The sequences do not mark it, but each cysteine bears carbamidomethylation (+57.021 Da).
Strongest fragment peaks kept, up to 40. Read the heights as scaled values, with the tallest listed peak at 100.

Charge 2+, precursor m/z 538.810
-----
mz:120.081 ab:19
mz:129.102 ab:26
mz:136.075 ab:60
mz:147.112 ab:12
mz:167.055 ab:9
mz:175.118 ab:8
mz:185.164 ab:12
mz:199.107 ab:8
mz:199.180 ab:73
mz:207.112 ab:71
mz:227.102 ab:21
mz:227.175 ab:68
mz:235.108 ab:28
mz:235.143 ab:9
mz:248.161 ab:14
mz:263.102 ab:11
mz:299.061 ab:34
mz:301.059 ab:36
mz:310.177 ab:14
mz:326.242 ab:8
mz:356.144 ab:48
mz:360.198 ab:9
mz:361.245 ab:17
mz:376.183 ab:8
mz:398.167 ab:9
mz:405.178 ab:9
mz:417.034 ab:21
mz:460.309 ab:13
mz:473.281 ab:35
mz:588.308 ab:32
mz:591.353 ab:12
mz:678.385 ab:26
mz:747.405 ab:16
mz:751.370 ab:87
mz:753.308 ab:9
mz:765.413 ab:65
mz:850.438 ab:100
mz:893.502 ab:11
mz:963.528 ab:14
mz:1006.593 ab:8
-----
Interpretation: ILVYDIANR - 99%
Modifications: none | Formula: C49H81N13O14 | Bond coverage: 7 of 8 | Observed mass: 1075.605 Da | Order not shown by the fragments: A7-N8
Peak assignments:
| m/z | ion |
|---|---|
| 850.438 | y7 |
| 751.370 | y6 |
| 199.180 | a2 |
| 227.175 | b2 |
| 136.075 | imm Y |
| 473.281 | y4 |
| 588.308 | y5 |
| 963.528 | y8 |
| 360.198 | y3 |
| 175.118 | y1 |
| 326.242 | b3 |

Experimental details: Sample: Homo sapiens. Fragmentation by HCD.